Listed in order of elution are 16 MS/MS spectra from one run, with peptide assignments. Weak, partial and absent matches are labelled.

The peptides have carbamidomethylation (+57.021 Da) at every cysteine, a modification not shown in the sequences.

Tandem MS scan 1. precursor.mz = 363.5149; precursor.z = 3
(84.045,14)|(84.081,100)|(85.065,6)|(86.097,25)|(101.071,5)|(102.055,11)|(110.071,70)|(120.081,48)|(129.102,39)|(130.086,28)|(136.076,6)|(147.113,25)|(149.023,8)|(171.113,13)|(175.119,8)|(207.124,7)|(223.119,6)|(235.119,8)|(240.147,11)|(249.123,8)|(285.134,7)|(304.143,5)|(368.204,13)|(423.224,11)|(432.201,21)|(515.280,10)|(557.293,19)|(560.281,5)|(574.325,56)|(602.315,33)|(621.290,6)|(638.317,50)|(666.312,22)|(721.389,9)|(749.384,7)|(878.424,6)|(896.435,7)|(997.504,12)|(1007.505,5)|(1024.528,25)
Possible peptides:
1. M[Oxidation]RQPHFEK: 99%
Mods: oxidation on M1 | Precursor mass error: -0.4 ppm | Explained intensity: 68%
Explained peaks: 84.05 immonium E-H2O, 84.08 immonium K-NH3, 101.07 immonium Q, 102.06 immonium E, 110.07 immonium H, 120.08 immonium F, 129.10 y1-H2O+, 130.09 y1-NH3+, 147.11 y1+, 240.15 b2-CH4SO+, 304.14 b2+, 368.20 b3-CH4SO+, 423.22 y3+, 432.20 b3+, 560.28 y4+, 602.32 b5-CH4SO+, 638.32 a5+, 666.31 b5+, 749.38 b6-CH4SO+, 878.42 b7-CH4SO+

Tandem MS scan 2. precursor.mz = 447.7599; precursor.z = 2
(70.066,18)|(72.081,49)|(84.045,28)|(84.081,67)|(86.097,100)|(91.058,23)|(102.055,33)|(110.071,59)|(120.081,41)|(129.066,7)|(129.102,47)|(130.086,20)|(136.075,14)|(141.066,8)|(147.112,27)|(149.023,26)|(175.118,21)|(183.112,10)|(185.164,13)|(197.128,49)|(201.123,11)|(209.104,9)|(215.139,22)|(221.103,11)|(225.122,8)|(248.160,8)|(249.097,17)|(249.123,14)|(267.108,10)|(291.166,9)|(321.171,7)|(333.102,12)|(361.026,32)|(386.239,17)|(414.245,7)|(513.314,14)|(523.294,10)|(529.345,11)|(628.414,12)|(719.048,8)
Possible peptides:
1. EHVLIQR: 95%
Mods: none | Precursor mass error: -3.4 ppm | Explained intensity: 37%
Explained peaks: 72.08 immonium V, 84.05 immonium E-H2O, 86.10 immonium L/I, 102.06 a1+, 110.07 immonium H, 175.12 y1+, 249.10 b2-H2O+, 267.11 b2+, 529.35 y4+, 628.41 y5+

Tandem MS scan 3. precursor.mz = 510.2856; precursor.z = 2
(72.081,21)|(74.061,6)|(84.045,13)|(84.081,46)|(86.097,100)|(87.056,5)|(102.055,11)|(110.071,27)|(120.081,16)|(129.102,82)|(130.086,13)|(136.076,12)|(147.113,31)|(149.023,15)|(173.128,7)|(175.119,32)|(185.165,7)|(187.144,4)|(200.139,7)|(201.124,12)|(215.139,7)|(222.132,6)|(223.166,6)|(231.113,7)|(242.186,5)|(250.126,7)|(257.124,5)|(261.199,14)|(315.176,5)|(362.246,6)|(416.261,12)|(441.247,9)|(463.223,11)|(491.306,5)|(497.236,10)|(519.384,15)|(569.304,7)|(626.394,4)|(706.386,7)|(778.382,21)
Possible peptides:
1. LKNQFVDR: 90%
Mods: none | Precursor mass error: +0.7 ppm | Explained intensity: 41%
Explained peaks: 72.08 immonium V, 84.05 immonium Q-NH3, 84.08 immonium K-NH3, 86.10 immonium L/I, 87.06 immonium N, 120.08 immonium F, 175.12 y1+, 242.19 b2+, 778.38 y6+

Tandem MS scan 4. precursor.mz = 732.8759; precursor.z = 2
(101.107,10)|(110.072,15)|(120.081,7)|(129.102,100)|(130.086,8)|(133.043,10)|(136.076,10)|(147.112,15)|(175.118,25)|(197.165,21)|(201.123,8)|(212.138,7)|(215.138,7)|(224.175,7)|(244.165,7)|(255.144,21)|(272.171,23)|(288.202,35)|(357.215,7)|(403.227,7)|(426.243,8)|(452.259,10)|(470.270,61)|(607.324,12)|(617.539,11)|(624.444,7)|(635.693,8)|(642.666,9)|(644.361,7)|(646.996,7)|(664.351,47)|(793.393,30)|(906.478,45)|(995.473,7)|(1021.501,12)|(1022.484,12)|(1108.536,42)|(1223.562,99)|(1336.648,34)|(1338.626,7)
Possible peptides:
1. KIDSDLEGHPTPR: 99%
Mods: none | Precursor mass error: +0.3 ppm | Explained intensity: 62%
Explained peaks: 101.11 a1+, 110.07 immonium H, 175.12 y1+, 224.18 b2-H2O+, 255.14 y2-NH3+, 272.17 y2+, 357.22 b3+, 452.26 y4-H2O+, 470.27 y4+, 607.32 y5+, 664.35 y6+, 793.39 y7+, 906.48 y8+, 995.47 b9+, 1021.50 y9+, 1108.54 y10+, 1223.56 y11+, 1336.65 y12+

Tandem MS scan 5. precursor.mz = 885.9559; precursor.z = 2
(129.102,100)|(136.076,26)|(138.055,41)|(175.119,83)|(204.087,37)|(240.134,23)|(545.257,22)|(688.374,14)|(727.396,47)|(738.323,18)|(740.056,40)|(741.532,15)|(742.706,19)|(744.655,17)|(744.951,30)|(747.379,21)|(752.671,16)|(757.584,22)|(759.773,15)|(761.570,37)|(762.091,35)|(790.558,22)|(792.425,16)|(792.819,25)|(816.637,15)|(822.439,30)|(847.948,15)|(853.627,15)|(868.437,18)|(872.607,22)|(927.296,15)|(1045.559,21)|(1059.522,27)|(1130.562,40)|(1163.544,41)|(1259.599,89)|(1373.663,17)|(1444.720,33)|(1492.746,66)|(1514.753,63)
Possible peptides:
1. KQAALEANQEAQLNSR: 90%
Mods: none | Precursor mass error: -2.7 ppm | Explained intensity: 32%
Explained peaks: 175.12 y1+, 240.13 b2-NH3+, 688.37 y6+, 1059.52 y9+, 1130.56 y10+, 1259.60 y11+, 1492.75 b14-NH3+, 1514.75 y14+

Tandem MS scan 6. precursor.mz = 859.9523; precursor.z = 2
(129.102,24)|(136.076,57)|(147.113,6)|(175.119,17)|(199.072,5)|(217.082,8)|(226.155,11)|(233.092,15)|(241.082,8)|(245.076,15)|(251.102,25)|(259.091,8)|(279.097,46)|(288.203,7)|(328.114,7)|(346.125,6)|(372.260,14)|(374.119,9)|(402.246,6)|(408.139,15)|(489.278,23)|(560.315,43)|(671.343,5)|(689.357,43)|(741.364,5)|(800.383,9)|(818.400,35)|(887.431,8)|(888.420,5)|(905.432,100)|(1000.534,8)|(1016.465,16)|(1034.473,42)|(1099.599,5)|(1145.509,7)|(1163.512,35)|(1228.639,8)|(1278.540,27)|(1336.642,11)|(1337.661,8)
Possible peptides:
1. KAYQEVLQEEEPKK: 90%
Mods: none | Precursor mass error: +0.8 ppm | Explained intensity: 16%
Explained peaks: 129.10 y1-H2O+, 136.08 immonium Y, 147.11 y1+, 372.26 y3+, 1000.53 y8+, 1099.60 y9+, 1228.64 y10+

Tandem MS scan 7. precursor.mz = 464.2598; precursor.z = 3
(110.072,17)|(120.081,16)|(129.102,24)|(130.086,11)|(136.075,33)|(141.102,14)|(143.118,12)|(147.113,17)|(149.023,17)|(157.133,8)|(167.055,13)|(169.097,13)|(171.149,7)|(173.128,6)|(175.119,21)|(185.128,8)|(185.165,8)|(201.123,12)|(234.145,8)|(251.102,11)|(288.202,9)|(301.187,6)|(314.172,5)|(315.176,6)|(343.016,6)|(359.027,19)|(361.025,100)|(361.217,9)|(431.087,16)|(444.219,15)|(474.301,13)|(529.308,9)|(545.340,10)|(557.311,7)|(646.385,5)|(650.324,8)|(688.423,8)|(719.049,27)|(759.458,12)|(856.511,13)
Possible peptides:
1. RTEGISTTALVSR: 90%
Mods: none | Precursor mass error: -0.0 ppm | Explained intensity: 15%
Explained peaks: 175.12 y1+, 361.22 y3+, 444.22 b4+, 474.30 y4+, 529.31 a5+, 545.34 y5+, 557.31 b5+, 646.39 y6+

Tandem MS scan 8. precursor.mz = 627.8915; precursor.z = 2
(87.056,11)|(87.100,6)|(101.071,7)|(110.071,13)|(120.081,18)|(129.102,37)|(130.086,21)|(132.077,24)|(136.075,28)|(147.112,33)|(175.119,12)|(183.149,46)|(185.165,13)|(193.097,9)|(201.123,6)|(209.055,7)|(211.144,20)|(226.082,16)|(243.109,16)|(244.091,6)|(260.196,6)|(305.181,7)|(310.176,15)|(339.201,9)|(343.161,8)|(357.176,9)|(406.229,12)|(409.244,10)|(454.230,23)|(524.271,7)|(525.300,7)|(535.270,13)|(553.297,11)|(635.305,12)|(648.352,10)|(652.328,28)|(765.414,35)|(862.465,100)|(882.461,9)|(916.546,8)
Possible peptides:
1. KPISLGNTAILK: 90%
Mods: none | Precursor mass error: -1.8 ppm | Explained intensity: 18%
Explained peaks: 87.06 immonium N, 129.10 y1-H2O+, 130.09 y1-NH3+, 147.11 y1+, 260.20 y2+, 409.24 b4-NH3+, 916.55 y9+
Another precursor seems to contribute: NQMSFIETSAK (2+), giving 243.11 b2+, 305.18 y3+, 406.23 y4+, 535.27 y5+, 648.35 y6+, 882.46 y8+

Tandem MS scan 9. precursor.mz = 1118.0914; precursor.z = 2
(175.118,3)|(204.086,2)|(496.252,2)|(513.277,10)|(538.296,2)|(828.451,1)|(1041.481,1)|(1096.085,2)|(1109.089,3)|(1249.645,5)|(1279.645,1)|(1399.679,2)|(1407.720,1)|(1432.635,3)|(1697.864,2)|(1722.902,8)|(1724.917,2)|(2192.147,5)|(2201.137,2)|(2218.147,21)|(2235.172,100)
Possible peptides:
1. RVAADTTLQQATVNVEYISR: 90%
Mods: none | Precursor mass error: +1.2 ppm | Explained intensity: 75%
Explained peaks: 175.12 y1+, 496.25 b5-NH3+, 513.28 b5+, 538.30 y4+, 828.45 b8+, 1109.09 prec-H2O++, 1279.65 y11+, 1407.72 y12+, 1697.86 b16+, 1722.90 y15+, 2235.17 prec+

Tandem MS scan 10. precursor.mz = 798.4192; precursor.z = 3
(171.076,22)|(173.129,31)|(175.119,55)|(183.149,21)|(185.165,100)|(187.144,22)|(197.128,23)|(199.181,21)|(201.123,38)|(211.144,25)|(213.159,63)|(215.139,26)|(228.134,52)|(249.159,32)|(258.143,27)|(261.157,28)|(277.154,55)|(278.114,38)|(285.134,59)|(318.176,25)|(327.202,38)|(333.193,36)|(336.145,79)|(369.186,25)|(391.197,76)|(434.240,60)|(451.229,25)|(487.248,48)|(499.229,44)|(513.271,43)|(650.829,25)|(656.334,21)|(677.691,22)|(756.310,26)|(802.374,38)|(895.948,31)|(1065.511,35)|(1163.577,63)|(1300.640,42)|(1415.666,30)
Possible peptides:
1. VLNYLYIVDHGEATTDSNLKK: 90%
Mods: none | Precursor mass error: +3.5 ppm | Explained intensity: 30%
Explained peaks: 185.17 a2+, 213.16 b2+, 327.20 b3+, 391.20 internal LNY, 650.83 y12++, 895.95 y16++, 1163.58 y11+, 1300.64 y12+, 1415.67 y13+

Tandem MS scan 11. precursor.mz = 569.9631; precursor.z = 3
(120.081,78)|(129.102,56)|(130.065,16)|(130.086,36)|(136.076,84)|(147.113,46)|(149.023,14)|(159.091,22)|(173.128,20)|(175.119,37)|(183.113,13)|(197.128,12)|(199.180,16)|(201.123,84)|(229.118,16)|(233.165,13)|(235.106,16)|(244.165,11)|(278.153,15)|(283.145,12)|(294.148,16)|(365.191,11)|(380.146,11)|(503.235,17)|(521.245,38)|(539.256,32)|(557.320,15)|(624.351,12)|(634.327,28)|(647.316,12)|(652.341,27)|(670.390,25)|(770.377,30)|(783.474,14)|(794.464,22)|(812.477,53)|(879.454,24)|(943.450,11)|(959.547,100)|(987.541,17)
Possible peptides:
1. HGGISSILSSSFQIM[Oxidation]K: 90%
Mods: oxidation on M15 | Precursor mass error: +0.8 ppm | Explained intensity: 36%
Explained peaks: 120.08 immonium F, 129.10 y1-H2O+, 130.09 y1-NH3+, 147.11 y1+, 294.15 y2+, 365.19 b4+, 521.25 b6-H2O+, 539.26 b6+, 634.33 b7-H2O+, 652.34 b7+, 879.45 y8-CH4SO+, 943.45 y8+

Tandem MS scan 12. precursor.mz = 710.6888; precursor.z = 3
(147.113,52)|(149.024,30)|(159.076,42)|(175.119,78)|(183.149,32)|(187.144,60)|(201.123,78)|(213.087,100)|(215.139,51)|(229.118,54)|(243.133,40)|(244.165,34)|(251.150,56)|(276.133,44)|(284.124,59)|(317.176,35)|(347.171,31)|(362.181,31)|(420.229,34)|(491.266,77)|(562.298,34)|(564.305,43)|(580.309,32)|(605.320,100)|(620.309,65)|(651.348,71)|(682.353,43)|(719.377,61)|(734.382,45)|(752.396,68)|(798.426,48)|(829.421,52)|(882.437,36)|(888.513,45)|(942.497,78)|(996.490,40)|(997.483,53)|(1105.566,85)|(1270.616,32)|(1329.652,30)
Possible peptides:
1. HLESIATPDAVNYVEACLK: 99%
Mods: only the fixed ones | Precursor mass error: -0.8 ppm | Explained intensity: 38%
Explained peaks: 147.11 y1+, 251.15 b2+, 284.12 internal PDA, 317.18 b6-H2O++, 362.18 b3-H2O+, 420.23 y3+, 491.27 y4+, 562.30 b5-H2O+, 580.31 b5+, 620.31 y5+, 651.35 b6+, 719.38 y6+, 734.38 b7-H2O+, 752.40 b7+, 882.44 y7+, 996.49 y8+

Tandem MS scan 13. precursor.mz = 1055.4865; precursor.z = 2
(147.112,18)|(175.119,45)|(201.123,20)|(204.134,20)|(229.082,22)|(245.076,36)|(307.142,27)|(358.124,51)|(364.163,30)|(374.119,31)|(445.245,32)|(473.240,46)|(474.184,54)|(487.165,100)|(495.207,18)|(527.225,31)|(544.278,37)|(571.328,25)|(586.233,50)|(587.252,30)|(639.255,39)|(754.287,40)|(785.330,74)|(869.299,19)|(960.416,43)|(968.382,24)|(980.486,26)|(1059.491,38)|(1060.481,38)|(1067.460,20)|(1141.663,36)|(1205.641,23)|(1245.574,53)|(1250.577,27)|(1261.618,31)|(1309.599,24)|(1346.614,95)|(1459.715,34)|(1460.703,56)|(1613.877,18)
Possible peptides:
1. DDKDILTWVNEQM[Oxidation]MEAR: 30%
2. DDKDILTWVNEQMM[Oxidation]EAR: 25%
Explained peaks for the leading candidate: 175.12 y1+, 474.18 b4+, 960.42 y8-CH4SO+, 1059.49 y9-CH4SO+, 1245.57 y10-CH4SO+, 1346.61 y11-CH4SO+

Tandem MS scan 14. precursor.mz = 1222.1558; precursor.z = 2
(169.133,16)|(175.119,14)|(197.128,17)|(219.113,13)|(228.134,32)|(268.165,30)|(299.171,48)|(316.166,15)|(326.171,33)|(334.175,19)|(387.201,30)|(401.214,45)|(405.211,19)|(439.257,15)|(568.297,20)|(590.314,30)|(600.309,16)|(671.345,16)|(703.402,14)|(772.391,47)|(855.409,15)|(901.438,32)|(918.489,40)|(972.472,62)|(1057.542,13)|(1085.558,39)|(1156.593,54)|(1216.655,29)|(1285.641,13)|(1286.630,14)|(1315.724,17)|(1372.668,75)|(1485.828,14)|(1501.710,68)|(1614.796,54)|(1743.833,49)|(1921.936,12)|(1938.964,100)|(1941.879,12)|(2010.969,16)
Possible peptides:
1. INALTGATESGLVNAISQISEVQK: 90%
Mods: none | Precursor mass error: +0.2 ppm | Explained intensity: 18%
Explained peaks: 228.13 b2+, 299.17 b3+, 590.31 y5+, 703.40 y6+, 918.49 y8+, 1216.66 y11+, 1315.72 y12+, 1485.83 y14+

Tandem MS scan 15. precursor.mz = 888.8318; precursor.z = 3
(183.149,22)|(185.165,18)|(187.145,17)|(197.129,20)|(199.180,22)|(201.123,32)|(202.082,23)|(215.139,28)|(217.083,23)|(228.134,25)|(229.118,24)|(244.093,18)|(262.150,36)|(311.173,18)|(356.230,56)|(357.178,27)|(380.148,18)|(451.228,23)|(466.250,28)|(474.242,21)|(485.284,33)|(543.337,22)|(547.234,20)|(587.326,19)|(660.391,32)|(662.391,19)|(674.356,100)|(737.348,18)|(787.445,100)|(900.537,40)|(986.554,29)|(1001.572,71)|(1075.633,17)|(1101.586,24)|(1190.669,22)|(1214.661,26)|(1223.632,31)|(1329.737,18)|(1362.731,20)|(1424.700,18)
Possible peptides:
1. NKIPAIENLDNLTNLTILSIQGNR: 90%
Mods: none | Precursor mass error: +4.9 ppm | Explained intensity: 38%
Explained peaks: 356.23 b3+, 357.18 internal IEN, 474.24 y4+, 587.33 y5+, 674.36 y6+, 787.45 y7+, 900.54 y8+, 1001.57 y9+, 1329.74 y12+

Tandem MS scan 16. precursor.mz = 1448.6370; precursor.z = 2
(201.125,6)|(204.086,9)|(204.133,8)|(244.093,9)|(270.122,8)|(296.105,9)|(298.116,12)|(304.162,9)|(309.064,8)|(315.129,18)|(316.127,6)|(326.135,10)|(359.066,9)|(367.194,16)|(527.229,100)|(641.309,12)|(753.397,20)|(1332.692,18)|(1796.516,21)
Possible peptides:
1. EWADQVDDDATGFIDFNGFLICYGK: 60%
Explained peaks: 204.13 y2+, 244.09 internal DQ, 298.12 b2-H2O+, 315.13 internal ADQ, 316.13 b2+, 367.19 y3+, 527.23 y4+, 753.40 y6+

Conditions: The sample analysed here came from Schistosoma mansoni. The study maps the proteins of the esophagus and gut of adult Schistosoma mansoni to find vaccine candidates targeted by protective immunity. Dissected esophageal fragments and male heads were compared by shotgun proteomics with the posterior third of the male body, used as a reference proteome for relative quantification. Recorded for this sample: material: male posterior third (back end); time: adult, 45 days after mouse infection; sex: male. Peptides were produced with trypsin as the protease.